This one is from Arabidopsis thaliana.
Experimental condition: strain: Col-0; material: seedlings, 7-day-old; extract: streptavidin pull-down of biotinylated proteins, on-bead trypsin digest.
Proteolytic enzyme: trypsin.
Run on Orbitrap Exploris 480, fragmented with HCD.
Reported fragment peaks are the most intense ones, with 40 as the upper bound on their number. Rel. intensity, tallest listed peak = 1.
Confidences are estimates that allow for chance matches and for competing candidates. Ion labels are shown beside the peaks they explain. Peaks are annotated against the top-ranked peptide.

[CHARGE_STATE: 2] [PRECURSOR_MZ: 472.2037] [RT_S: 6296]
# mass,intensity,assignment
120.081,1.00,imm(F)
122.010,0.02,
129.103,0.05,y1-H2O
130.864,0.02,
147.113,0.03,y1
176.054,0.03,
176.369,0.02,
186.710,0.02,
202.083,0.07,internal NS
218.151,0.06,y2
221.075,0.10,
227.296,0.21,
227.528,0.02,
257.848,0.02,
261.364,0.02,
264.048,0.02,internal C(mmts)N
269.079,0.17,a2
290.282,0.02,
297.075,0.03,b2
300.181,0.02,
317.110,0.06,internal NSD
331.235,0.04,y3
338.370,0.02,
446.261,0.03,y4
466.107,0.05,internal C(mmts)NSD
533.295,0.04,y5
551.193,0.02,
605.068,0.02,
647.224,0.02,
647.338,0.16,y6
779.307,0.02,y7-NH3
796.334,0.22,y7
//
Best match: FC(mmts)NSDIAK, 99%
Chemical formula: C39H62N10O13S2
Calculated monoisotopic mass: 942.3939 Da
Precursor error: -1.1 ppm
Matched intensity: 78%
Bond coverage: 7 of 7
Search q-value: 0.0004
Precursor neutral mass: 942.393 Da
Order not shown by the fragments: none